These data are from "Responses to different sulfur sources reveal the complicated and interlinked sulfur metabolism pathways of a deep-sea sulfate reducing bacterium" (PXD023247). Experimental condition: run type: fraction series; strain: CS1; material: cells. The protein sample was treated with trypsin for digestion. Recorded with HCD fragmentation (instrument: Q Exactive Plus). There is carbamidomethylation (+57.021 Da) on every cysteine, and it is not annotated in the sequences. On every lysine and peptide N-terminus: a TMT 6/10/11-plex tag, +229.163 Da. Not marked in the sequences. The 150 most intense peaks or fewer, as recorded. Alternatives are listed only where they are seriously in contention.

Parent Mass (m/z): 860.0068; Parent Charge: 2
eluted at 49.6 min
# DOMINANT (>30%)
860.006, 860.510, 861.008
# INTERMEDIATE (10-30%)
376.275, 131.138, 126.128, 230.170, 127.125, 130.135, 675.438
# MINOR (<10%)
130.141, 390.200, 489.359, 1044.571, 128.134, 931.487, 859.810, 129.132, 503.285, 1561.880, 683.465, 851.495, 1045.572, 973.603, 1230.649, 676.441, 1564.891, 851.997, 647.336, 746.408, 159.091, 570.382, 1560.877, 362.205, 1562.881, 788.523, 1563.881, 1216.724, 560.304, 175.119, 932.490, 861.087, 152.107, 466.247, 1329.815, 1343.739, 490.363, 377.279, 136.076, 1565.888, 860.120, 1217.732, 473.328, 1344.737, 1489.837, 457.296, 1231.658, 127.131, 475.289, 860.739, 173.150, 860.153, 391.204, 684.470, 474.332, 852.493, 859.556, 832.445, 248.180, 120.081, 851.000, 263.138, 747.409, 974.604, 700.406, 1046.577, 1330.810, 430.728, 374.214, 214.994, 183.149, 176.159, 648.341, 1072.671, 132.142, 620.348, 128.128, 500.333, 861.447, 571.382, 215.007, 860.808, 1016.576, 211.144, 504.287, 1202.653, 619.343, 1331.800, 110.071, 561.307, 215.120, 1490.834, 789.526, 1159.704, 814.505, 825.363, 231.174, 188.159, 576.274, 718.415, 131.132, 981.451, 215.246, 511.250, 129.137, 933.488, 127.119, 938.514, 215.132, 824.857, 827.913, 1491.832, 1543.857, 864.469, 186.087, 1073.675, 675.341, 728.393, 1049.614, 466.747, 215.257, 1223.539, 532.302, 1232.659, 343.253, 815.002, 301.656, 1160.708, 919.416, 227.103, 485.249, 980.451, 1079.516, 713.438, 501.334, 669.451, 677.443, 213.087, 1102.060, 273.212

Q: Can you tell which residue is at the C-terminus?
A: Lysine, symbol K.

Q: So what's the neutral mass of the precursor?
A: A neutral mass of 1717.999 Da follows from (m/z − 1.00728) × 2.

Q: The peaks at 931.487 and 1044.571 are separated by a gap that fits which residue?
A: The peaks are 113.084 apart, matching leucine or isoleucine (L/I) with residue mass 113.084.

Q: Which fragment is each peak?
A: 376.275 y1 +K; 489.359 y2 +I; 675.438 y3 +W; 788.523 y4 +I; 973.603 y6 +NA; 1072.671 y7 +V; 1159.704 y8 +S; 1216.724 y9 +G; 1329.815 y10 +L; 390.200 b1 +C; 503.285 b2 +L; 560.304 b3 +G; 647.336 b4 +S; 746.408 b5 +V; 931.487 b7 +NA; 1044.571 b8 +I; 1230.649 b9 +W; 1343.739 b10 +I; 728.393 b5-H2O; 362.205 a1; 475.289 a2; 619.343 a4; 718.415 a5; 1016.576 a8; 1202.653 a9; 851.000 precursor-H2O++; 851.495 precursor-NH3++; 860.006 precursor++; 186.087 internal NA; 485.249 internal NAIW; 159.091 W immonium; 230.170 whole tag; 126.128 reporter ion; 127.119 reporter ion; 127.125 reporter ion; 127.131 reporter ion; 128.128 reporter ion; 128.134 reporter ion; 129.132 reporter ion; 129.137 reporter ion; 130.135 reporter ion; 130.141 reporter ion; 131.132 reporter ion; 131.138 reporter ion; 132.142 reporter ion isotope; 231.174 whole tag isotope; 377.279 y1 isotope; 391.204 b1 isotope; 490.363 y2 isotope; 504.287 b2 isotope; 561.307 b3 isotope; 648.341 b4 isotope; 676.441 y3 isotope; 677.443 y3 2nd isotope; 747.409 b5 isotope; 789.526 y4 isotope; 851.997 precursor-NH3++ isotope; 852.493 precursor-NH3++ 2nd isotope; 860.510 precursor++ isotope; 861.008 precursor++ 2nd isotope; 932.490 b7 isotope; 933.488 b7 2nd isotope; 974.604 y6 isotope; 1045.572 b8 isotope; 1046.577 b8 2nd isotope; 1073.675 y7 isotope; 1160.708 y8 isotope; 1217.732 y9 isotope; 1231.658 b9 isotope; 1232.659 b9 2nd isotope; 1330.810 y10 isotope; 1344.737 b10 isotope

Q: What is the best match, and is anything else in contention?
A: CLGSVNAIWIK
Confidence: 0.99

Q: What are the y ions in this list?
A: y1, y2, y3, y4, y6, y7, y8, y9 and y10.

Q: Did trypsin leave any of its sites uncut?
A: None were missed.

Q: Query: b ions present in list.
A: b1, b2, b3, b4, b5, b7, b8, b9 and b10.

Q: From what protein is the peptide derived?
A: Hydrogenase iron-sulfur subunit (E8L03_09640, A0ABX6NEY9), residues 668 to 678; the same sequence is also encoded elsewhere (other genes: 1).